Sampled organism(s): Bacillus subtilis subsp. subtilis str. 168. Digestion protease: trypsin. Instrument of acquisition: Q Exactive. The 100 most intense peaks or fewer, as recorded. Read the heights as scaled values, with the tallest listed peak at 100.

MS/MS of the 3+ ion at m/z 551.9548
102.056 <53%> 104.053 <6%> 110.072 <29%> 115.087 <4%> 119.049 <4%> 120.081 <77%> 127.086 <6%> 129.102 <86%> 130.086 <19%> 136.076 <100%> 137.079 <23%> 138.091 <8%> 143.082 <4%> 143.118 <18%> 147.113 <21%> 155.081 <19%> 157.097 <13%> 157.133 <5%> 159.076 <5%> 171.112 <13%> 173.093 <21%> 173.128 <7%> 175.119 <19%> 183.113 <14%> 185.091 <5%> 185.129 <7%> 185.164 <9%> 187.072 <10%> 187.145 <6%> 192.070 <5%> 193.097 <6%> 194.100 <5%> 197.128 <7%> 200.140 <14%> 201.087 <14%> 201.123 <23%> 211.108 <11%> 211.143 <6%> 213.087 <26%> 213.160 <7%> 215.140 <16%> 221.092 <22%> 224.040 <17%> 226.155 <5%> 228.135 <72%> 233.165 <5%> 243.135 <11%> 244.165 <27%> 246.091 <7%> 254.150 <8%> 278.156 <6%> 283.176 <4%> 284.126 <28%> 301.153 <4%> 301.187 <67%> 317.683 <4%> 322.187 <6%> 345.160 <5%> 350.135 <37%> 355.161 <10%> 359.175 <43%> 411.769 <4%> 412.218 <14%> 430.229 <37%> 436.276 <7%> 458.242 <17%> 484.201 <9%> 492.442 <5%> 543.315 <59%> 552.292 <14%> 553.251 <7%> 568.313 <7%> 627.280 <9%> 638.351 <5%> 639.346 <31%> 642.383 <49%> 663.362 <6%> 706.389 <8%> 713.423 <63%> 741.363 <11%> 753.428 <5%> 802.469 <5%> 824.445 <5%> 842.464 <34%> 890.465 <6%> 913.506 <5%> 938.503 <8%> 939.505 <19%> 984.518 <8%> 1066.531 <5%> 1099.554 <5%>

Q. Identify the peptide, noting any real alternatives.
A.
1. LNMVPDAAEAVIEGPK	firm, 99%

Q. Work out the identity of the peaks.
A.
* 129.102 = y1-H2O
* 228.135 = b2
* 301.187 = y3
* 713.423 = y7
* 543.315 = y5
* 102.056 = imm(E)
* 642.383 = y6
* 359.175 = b3
* 430.229 = y4
* 842.464 = y8
* 639.346 = y13-H2O 2+
* 284.126 = int. PDA
* 244.165 = y2
* 147.113 = y1
* 130.086 = y1-NH3
* 458.242 = b4
* 200.140 = a2
* 412.218 = y4-H2O
* 741.363 = b7
* 211.108 = b2-NH3
* 355.161 = int. PDAA
* 484.201 = int. PDAAE
* 104.053 = imm(M)
* 824.445 = y8-H2O
* 226.155 = y2-H2O
* 345.160 = int. NMV
* 913.506 = y9
* 1099.554 = y11
* 283.176 = y3-H2O

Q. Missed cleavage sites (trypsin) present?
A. Zero missed sites.